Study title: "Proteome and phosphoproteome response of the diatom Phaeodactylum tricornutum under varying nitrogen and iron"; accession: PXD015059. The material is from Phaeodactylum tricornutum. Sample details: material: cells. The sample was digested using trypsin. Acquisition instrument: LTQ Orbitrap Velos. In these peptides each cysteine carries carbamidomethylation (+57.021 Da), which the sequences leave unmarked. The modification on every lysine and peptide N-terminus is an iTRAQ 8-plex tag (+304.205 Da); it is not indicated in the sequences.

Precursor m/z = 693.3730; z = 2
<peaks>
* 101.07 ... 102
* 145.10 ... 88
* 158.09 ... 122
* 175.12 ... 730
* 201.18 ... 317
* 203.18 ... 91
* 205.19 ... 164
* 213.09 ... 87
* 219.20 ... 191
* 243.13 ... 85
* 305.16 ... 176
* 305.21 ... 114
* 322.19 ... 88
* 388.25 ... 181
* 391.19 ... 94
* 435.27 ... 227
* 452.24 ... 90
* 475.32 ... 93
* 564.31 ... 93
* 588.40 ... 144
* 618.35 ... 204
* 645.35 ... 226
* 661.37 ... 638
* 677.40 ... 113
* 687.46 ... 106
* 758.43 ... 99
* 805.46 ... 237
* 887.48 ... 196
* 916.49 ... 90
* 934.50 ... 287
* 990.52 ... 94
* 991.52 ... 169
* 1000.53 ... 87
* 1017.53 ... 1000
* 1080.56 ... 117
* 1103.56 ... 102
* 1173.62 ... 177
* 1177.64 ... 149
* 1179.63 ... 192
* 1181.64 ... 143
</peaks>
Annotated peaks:
175.12  y1+ +R
322.19  y2+ +F
435.27  y3+ +L
564.31  y4+ +E
677.40  y5+ +L
805.46  y6+ +Q
934.50  y7+ +E
158.09  y1-NH3+
305.16  y2-NH3+
916.49  y7-H2O+
645.35  b3-CH4SO+
758.43  b4-CH4SO+
887.48  b5-CH4SO+
661.37  parent-CH4SO++
101.07  imm. Q
Peptide: M(+15.99)EQLELFR
Confidence: almost certain
Modified residues: oxidation on M1
Elemental formula: C54[13C]7H100N15[15N]O18S
Calculated mass: 1384.7327 Da
Precursor error: -0.9 ppm
Intensity explained: 44%
Cleavages seen: 7 of 7
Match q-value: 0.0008
Taxon: Phaeodactylum tricornutum
Observed mass: 1384.731 Da